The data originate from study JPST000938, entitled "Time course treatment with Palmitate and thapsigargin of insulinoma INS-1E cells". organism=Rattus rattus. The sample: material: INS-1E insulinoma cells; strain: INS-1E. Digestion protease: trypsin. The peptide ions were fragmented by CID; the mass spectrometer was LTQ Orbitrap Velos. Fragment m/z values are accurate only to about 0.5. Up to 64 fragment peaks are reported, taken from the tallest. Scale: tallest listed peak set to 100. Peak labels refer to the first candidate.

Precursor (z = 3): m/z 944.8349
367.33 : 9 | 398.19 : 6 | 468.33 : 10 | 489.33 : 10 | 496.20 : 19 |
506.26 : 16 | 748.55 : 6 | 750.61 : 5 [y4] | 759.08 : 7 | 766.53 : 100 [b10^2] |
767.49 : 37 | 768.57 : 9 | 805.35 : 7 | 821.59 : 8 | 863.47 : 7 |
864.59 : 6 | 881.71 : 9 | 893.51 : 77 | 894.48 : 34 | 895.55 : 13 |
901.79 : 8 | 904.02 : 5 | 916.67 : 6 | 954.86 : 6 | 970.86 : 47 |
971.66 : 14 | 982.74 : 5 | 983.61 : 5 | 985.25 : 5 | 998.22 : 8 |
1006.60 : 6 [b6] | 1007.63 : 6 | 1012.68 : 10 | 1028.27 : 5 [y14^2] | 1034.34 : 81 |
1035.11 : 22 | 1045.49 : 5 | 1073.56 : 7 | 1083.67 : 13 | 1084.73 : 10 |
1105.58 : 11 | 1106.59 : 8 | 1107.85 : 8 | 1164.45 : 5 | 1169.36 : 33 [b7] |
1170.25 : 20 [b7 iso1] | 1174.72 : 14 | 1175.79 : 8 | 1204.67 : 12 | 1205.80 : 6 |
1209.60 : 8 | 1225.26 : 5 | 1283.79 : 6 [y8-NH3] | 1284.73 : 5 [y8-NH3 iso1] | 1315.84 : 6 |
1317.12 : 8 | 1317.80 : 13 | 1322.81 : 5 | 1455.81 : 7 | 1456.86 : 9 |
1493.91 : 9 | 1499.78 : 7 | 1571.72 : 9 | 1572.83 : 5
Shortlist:
#1 [iTRAQ8plex]-GFIRLDM[Dioxidation]SEFQERHEVAK[iTRAQ8plex], very likely, 85%
Modifications: an iTRAQ 8-plex tag on the N-terminus, dioxidation on M7 and an iTRAQ 8-plex tag on K18; Formula: C110[13C]14H198N34[15N]2O37S; Error: -0.7 ppm; Precursor neutral mass: 2831.483 Da; Residues whose order the peaks leave open: G1-R4, L5-D6, S8-F10, Q11-H14, E15-K18